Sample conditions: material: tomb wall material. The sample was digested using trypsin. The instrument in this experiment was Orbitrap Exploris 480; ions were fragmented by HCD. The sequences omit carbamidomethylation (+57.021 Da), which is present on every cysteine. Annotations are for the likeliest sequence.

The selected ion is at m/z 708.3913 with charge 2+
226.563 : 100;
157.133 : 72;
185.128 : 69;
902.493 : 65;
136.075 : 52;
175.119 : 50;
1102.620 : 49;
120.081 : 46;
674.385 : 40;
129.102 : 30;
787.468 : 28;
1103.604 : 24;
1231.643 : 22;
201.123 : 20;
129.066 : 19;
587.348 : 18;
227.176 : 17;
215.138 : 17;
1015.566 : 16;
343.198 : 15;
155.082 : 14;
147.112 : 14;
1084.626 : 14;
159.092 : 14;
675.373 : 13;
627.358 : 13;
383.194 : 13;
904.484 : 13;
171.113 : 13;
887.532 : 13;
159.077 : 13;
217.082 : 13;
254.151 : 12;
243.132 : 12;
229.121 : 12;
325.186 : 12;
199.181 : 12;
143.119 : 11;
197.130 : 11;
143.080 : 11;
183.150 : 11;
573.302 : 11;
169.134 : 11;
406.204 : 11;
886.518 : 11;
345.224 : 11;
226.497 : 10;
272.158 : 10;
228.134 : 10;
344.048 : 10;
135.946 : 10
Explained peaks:
157.133: a2
175.119: y1
185.128: b2
345.224: y3
383.194: b4-H2O
587.348: y5
674.385: y6
787.468: y7
902.493: y8
1015.566: y9
1102.620: y10
1231.643: y11
Best match: ALESLDISLEAVR - 99%
Modifications: none | Calculated monoisotopic mass: 1414.7668 Da | Share of listed intensity explained: 40% | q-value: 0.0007 | Residues the ladder does not order: A1-L2, L9-E10, A11-V12